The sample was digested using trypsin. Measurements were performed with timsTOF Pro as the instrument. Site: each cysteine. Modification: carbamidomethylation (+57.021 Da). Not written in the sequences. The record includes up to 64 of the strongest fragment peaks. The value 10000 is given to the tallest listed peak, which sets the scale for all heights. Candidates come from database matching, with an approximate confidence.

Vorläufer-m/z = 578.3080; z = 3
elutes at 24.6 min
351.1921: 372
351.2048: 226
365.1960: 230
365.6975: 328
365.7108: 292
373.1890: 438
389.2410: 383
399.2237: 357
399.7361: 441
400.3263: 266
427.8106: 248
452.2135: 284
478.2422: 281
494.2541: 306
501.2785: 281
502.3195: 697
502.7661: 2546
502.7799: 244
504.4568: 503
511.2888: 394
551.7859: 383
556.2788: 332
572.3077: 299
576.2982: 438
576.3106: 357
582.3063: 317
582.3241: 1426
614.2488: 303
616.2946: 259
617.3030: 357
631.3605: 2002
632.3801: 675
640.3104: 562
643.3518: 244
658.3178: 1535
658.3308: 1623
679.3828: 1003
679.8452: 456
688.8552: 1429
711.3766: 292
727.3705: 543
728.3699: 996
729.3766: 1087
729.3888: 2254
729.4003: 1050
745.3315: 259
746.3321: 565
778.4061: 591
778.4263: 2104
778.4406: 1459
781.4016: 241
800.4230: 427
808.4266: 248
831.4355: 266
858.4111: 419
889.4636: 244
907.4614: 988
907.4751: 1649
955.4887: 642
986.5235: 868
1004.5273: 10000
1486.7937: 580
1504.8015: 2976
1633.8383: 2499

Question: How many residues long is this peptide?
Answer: 15 residues in total.

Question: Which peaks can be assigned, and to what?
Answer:
389.2410: y3
502.3195: y4
631.3605: y5
778.4406: y6
907.4751: y7
1004.5273: y8
502.7661: y8 2+
576.2982: y9 2+
688.8552: y12 2+
1504.8015: y13
1633.8383: y14
511.2888: b5
582.3241: b6
729.3888: b7
365.1960: b7 2+
955.4887: b9
478.2422: b9 2+
551.7859: b10 2+
616.2946: b11 2+
889.4636: y7-H2O
986.5235: y8-H2O
679.8452: y12-H2O 2+
1486.7937: y13-H2O
494.2541: b5-NH3
711.3766: b7-H2O
808.4266: b8-H2O
728.3699: b13-H2O 2+
572.3077: precursor-H2O 3+
745.3315: int. PEFEIE

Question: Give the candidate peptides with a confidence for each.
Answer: VEKPGAFPEFEIELK [very high, 99%]

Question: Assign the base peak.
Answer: At m/z 1004.5273 the ion is y8, which denotes the last 8 residues (PEFEIELK), charge 1+.

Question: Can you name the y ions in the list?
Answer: y3, y4, y5, y6, y7, y8, y9, y12, y13 and y14.